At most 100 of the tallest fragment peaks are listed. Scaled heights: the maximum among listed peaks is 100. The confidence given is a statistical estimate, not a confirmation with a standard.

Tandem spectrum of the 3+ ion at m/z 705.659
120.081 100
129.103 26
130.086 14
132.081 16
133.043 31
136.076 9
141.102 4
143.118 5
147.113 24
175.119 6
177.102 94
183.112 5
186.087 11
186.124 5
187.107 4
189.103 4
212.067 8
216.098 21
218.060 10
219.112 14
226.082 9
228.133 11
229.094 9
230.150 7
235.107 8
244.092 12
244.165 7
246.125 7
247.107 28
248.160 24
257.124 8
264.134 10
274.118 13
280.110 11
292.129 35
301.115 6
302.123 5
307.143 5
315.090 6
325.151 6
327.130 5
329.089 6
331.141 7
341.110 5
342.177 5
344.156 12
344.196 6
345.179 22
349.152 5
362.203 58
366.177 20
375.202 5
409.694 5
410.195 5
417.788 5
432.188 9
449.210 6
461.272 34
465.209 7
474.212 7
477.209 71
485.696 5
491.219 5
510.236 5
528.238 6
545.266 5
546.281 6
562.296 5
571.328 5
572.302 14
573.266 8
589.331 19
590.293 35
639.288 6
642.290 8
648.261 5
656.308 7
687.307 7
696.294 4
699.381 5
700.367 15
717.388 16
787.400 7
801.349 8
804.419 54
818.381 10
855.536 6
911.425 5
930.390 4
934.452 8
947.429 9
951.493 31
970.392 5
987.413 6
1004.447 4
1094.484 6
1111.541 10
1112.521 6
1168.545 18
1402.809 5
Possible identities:
  [Carbamidomethyl]-FSGQLNNEGC[Carbamidomethyl]FSQQVNTK 70%
Measured neutral mass: 2113.955 Da
Fragment matches:
F immonium: 120.081
y1-H2O: 129.103
y1-NH3: 130.086
C(cam) immonium: 133.043
y1: 147.113
a1: 177.102
int(GQ): 186.087
int(SQ): 216.098
int(GC[Carbamidomethyl]): 218.060
int(NE-H2O): 226.082
int(LN): 228.133
int(NN): 229.094
y2-H2O: 230.150
int(FS): 235.107
int(NE): 244.092
y2: 248.160
int(QQ): 257.124
a2: 264.134
b2-H2O: 274.118
b2: 292.129
int(NEG): 301.115
b3-H2O: 331.141
int(LNN): 342.177
int(SQQ): 344.156
y3-H2O: 344.196
y3-NH3: 345.179
b3: 349.152
y3: 362.203
y4: 461.272
b4: 477.209
a5: 562.296
y5-H2O: 571.328
y5-NH3: 572.302
b5-NH3: 573.266
y5: 589.331
b5: 590.293
b6-NH3: 687.307
y6-H2O: 699.381
y6-NH3: 700.367
y6: 717.388
y7-NH3: 787.400
b7-NH3: 801.349
y7: 804.419
b7: 818.381
b8-NH3: 930.390
y8-NH3: 934.452
b8: 947.429
y8: 951.493
b9-NH3: 987.413
b9: 1004.447
y9-NH3: 1094.484
y10: 1168.545

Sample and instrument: Protease used: trypsin. Which instrument and fragmentation? Q Exactive HF and HCD.